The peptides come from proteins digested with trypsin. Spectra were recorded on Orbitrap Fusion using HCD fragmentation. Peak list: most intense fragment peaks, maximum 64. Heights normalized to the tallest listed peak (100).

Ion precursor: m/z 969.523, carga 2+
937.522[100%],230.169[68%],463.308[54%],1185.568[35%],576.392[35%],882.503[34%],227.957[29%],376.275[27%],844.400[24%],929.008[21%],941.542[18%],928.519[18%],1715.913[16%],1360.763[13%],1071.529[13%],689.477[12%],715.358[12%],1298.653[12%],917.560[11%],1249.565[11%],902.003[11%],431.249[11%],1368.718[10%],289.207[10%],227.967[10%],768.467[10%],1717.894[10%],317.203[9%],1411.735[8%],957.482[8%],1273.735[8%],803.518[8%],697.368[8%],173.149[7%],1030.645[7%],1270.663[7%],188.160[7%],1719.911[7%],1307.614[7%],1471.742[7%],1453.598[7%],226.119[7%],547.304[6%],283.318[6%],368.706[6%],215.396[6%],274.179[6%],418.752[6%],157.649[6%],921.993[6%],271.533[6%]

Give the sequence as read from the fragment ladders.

The precursor ion (m/z 969.523, charge 2+) has a neutral mass of 1937.031 Da.

y ions in order from the C-terminus, measured from water plus a proton (19.018):
y1 376.275: +357.257 = K(+229.16)
y2 463.308: +87.033 = S
y3 576.392: +113.084 = L/I
y4 689.477: +113.085 = L/I
y5 803.518: +114.041 = N
y6 917.560: +114.042 = N
y7 1030.645: +113.085 = L/I
y9 1273.735: +243.090 = maybe D + Q, or E + N, or G + W; order not shown
y10 1360.763: +87.028 = S
The gap from the last y ion to the whole peptide (MH+) is 577.28, which corresponds to a stretch of undetermined residues

b series read N-terminus first; origin at a proton (1.007):
b1 317.203: +316.196 = S with the terminal +229.16
b? 431.249: +114.046 = a mass that would fit N, or G + G
b? 1249.565: +818.316 = a stretch of undetermined residues

From b 431.249, y 1360.763 and the neutral mass: 147.03 = M(+15.99)

Together the steps give (+229.16)-S{114.046}M(+15.99)S{243.090}LNNLLSK(+229.16), with each open stretch written as its mass. Each L may be isoleucine.

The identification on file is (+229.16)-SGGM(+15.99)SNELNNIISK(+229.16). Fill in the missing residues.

114.046: GG, 114.043 by calculation
243.090: NE, 243.086 by calculation
Total: 1937.029 Da calculated, 1937.031 Da from the precursor.

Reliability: 0.99
Ions assigned: {"376.275": "y1 +K(+229.16)", "463.308": "y2 +S", "576.392": "y3 +I", "689.477": "y4 +I", "803.518": "y5 +N", "917.560": "y6 +N", "1030.645": "y7 +L", "1273.735": "y9 +NE", "1360.763": "y10 +S", "317.203": "b1 +(+229.16)-S", "431.249": "b3 +GG", "1249.565": "b10", "715.358": "b6-64", "844.400": "b7-64", "957.482": "b8-64", "1071.529": "b9-64", "1185.568": "b10-64", "1298.653": "b11-64", "1411.735": "b12-64", "289.207": "a1", "937.522": "precursor-64(2+)", "230.169": "intact tag"}